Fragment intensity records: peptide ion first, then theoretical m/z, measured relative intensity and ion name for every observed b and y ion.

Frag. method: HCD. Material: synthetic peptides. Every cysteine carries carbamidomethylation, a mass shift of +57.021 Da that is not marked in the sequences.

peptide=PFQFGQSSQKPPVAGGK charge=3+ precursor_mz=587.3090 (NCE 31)
peak_mz 147.11; RelativeIntensity 9; ion y1
peak_mz 204.13; RelativeIntensity 5; ion y2
peak_mz 245.13; RelativeIntensity 40; ion b2
peak_mz 261.16; RelativeIntensity 11; ion y3
peak_mz 313.19; RelativeIntensity 19; ion y7 2+
peak_mz 332.19; RelativeIntensity 15; ion y4
peak_mz 373.19; RelativeIntensity 26; ion b3
peak_mz 377.23; RelativeIntensity 3; ion y8 2+
peak_mz 520.26; RelativeIntensity 7; ion b4
peak_mz 528.31; RelativeIntensity 17; ion y6
peak_mz 568.28; RelativeIntensity 1; ion b10 2+
peak_mz 577.28; RelativeIntensity 3; ion b5
peak_mz 592.33; RelativeIntensity 4; ion y12 2+
peak_mz 616.81; RelativeIntensity 3; ion b11 2+
peak_mz 620.84; RelativeIntensity 28; ion y13 2+
peak_mz 625.37; RelativeIntensity 100; ion y7
peak_mz 665.33; RelativeIntensity 2; ion b12 2+
peak_mz 694.37; RelativeIntensity 56; ion y14 2+
peak_mz 705.34; RelativeIntensity 5; ion b6
peak_mz 750.39; RelativeIntensity 29; ion b14 2+
peak_mz 753.46; RelativeIntensity 13; ion y8
peak_mz 758.40; RelativeIntensity 46; ion y15 2+
peak_mz 792.37; RelativeIntensity 3; ion b7
peak_mz 831.93; RelativeIntensity 38; ion y16 2+
peak_mz 879.40; RelativeIntensity 2; ion b8
peak_mz 881.52; RelativeIntensity 3; ion y9
peak_mz 968.55; RelativeIntensity 5; ion y10
peak_mz 1007.46; RelativeIntensity 4; ion b9
peak_mz 1055.58; RelativeIntensity 8; ion y11
peak_mz 1135.55; RelativeIntensity 3; ion b10
peak_mz 1240.66; RelativeIntensity 5; ion y13

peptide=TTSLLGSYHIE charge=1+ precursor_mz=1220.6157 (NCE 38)
peak_mz 148.06; RelativeIntensity 4; ion y1
peak_mz 203.10; RelativeIntensity 34; ion b2
peak_mz 261.14; RelativeIntensity 25; ion y2
peak_mz 290.13; RelativeIntensity 35; ion b3
peak_mz 398.20; RelativeIntensity 100; ion y3
peak_mz 403.22; RelativeIntensity 28; ion b4
peak_mz 516.30; RelativeIntensity 7; ion b5
peak_mz 561.27; RelativeIntensity 12; ion y4
peak_mz 648.30; RelativeIntensity 4; ion y5
peak_mz 705.32; RelativeIntensity 10; ion y6
peak_mz 960.48; RelativeIntensity 5; ion b9

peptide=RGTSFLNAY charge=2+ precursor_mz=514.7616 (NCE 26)
peak_mz 182.08; RelativeIntensity 61; ion y1
peak_mz 253.12; RelativeIntensity 35; ion y2
peak_mz 275.14; RelativeIntensity 1; ion b5 2+
peak_mz 315.18; RelativeIntensity 1; ion b3
peak_mz 331.68; RelativeIntensity 19; ion b6 2+
peak_mz 367.16; RelativeIntensity 6; ion y3
peak_mz 388.71; RelativeIntensity 23; ion b7 2+
peak_mz 402.21; RelativeIntensity 10; ion b4
peak_mz 424.22; RelativeIntensity 33; ion b8 2+
peak_mz 480.25; RelativeIntensity 1; ion y4
peak_mz 549.28; RelativeIntensity 63; ion b5
peak_mz 662.36; RelativeIntensity 67; ion b6
peak_mz 776.40; RelativeIntensity 100; ion b7
peak_mz 847.44; RelativeIntensity 81; ion b8

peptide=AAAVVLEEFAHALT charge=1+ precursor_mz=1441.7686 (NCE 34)
peak_mz 143.08; RelativeIntensity 4; ion b2
peak_mz 214.12; RelativeIntensity 45; ion b3
peak_mz 313.19; RelativeIntensity 100; ion b4
peak_mz 412.26; RelativeIntensity 75; ion b5
peak_mz 441.25; RelativeIntensity 59; ion y4
peak_mz 512.28; RelativeIntensity 22; ion y5
peak_mz 525.34; RelativeIntensity 39; ion b6
peak_mz 654.38; RelativeIntensity 39; ion b7
peak_mz 659.35; RelativeIntensity 8; ion y6
peak_mz 783.42; RelativeIntensity 63; ion b8
peak_mz 788.39; RelativeIntensity 18; ion y7
peak_mz 930.49; RelativeIntensity 44; ion b9
peak_mz 1001.53; RelativeIntensity 29; ion b10
peak_mz 1030.52; RelativeIntensity 5; ion y9
peak_mz 1138.59; RelativeIntensity 62; ion b11
peak_mz 1209.63; RelativeIntensity 75; ion b12
peak_mz 1322.71; RelativeIntensity 29; ion b13